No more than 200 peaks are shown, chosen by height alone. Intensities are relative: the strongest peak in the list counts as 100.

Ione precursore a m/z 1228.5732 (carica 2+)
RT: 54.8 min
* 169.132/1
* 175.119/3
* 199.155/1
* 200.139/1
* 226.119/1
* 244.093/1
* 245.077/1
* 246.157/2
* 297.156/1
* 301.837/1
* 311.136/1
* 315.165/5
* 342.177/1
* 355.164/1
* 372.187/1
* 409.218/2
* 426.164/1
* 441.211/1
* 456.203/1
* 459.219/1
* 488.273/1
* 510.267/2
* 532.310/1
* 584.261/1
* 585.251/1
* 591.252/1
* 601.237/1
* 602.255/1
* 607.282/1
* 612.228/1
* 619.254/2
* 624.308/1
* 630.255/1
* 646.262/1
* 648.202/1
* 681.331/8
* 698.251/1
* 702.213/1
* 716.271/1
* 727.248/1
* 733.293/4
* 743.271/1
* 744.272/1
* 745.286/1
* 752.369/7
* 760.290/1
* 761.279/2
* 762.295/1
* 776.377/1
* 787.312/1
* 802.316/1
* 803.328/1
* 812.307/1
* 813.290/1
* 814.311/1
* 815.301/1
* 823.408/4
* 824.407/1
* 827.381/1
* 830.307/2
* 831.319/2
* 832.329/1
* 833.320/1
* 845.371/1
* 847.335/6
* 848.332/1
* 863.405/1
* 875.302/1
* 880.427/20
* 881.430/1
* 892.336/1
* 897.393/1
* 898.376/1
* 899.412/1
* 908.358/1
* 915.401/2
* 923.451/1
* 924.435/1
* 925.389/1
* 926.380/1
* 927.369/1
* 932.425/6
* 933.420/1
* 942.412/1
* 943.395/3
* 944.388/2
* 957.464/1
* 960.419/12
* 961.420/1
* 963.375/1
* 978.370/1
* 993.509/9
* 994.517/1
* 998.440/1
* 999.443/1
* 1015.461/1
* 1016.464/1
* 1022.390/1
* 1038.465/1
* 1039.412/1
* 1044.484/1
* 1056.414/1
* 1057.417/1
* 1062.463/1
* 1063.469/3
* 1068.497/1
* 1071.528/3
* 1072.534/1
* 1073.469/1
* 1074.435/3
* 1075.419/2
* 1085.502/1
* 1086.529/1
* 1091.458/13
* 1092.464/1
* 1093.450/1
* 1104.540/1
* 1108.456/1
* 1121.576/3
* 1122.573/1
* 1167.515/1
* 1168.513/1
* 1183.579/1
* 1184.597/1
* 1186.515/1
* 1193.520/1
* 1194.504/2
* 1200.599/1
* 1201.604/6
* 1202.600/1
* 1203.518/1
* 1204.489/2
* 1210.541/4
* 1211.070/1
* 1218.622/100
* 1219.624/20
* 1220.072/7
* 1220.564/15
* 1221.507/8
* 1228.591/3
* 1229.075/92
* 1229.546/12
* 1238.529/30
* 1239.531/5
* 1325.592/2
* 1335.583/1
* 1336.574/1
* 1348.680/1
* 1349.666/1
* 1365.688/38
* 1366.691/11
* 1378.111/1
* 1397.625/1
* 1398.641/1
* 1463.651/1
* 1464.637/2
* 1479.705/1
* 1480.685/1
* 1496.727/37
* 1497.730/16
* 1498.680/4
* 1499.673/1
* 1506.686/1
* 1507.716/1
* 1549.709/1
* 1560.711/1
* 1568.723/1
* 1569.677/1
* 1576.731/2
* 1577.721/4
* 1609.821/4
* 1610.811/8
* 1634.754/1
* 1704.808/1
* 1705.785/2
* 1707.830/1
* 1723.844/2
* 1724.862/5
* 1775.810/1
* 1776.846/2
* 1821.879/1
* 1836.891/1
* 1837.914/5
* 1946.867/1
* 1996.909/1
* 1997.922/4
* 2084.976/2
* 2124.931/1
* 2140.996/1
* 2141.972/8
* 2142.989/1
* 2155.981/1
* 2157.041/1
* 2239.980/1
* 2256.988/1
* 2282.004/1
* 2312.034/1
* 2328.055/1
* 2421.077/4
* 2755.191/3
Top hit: KADGSC[Carbamidomethyl]NNIMFPQLGAAGNTYAR (very strong)
Mods: carbamidomethylation on C6 | Theoretical neutral mass: 2455.1373 Da | Mass error: -2.2 ppm | Matched intensity: 68% | Cleavages seen: 22 of 22 | Precursor neutral mass: 2455.132 Da | Stretches of unproven order: none
Assigned peaks: 175.119: y(1) +R, 246.157: y(2) +A, 409.218: y(3) +Y, 510.267: y(4) +T, 624.308: y(5) +N, 681.331: y(6) +G, 752.369: y(7) +A, 823.408: y(8) +A, 880.427: y(9) +G, 993.509: y(10) +L, 1121.576: y(11) +Q, 1218.622: y(12) +P, 1365.688: y(13) +F, 1496.727: y(14) +M, 1609.821: y(15) +I, 1723.844: y(16) +N, 1837.914: y(17) +N, 1997.922: y(18) +C[Carbamidomethyl], 2084.976: y(19) +S, 2141.972: y(20) +G, 2256.988: y(21) +D, 2328.055: y(22) +A, 200.139: b(2) +KA, 315.165: b(3) +D, 372.187: b(4) +G, 459.219: b(5) +S, 619.254: b(6) +C[Carbamidomethyl], 733.293: b(7) +N, 847.335: b(8) +N, 960.419: b(9) +I, 1091.458: b(10) +M, 1238.529: b(11) +F, 1335.583: b(12) +P, 1463.651: b(13) +Q, 1576.731: b(14) +L, 1704.808: b(16) +GA, 1775.810: b(17) +A, 1946.867: b(19) +GN, 2282.004: b(22) +TYA, 607.282: y(5)-NH3, 863.405: y(9)-NH3, 1104.540: y(11)-NH3, 1200.599: y(12)-H2O, 1201.604: y(12)-NH3, 1348.680: y(13)-NH3, 1479.705: y(14)-NH3, 2124.931: y(20)-NH3, 2239.980: y(21)-NH3, 297.156: b(3)-H2O, 355.164: b(4)-NH3, 441.211: b(5)-H2O, 601.237: b(6)-H2O, 716.271: b(7)-NH3, 830.307: b(8)-NH3, 942.412: b(9)-H2O, 943.395: b(9)-NH3, 1074.435: b(10)-NH3, 1221.507: b(11)-NH3, 1015.461: b(20)-H2O²⁺, 591.252: a(6), 932.425: a(9), 1063.469: a(10), 1210.541: a(11), 1220.072: precursor-NH3²⁺, 226.119: internal PQ, 244.093: internal ADG, 342.177: internal NNI, 824.407: y(8)+i, 848.332: b(8)+i, 881.430: y(9)+i, 961.420: b(9)+i, 994.517: y(10)+i, 1092.464: b(10)+i, 1122.573: y(11)+i, 1202.600: y(12)-NH3+i, 1219.624: y(12)+i, 1220.564: precursor-NH3²⁺+i, 1239.531: b(11)+i, 1366.691: y(13)+i, 1497.730: y(14)+i, 1577.721: b(14)+i, 2142.989: y(20)+i

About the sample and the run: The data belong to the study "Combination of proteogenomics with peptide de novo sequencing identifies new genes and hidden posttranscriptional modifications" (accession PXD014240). Sample source (organism): Sordaria macrospora. Recorded for this sample: strain: R19027 (wild type); genotype: wild type; genome: PRJNA391581; material: mycelium; time: 7 days; medium: BMM liquid medium; method: trypsin digestion, pH 8. Digested with trypsin.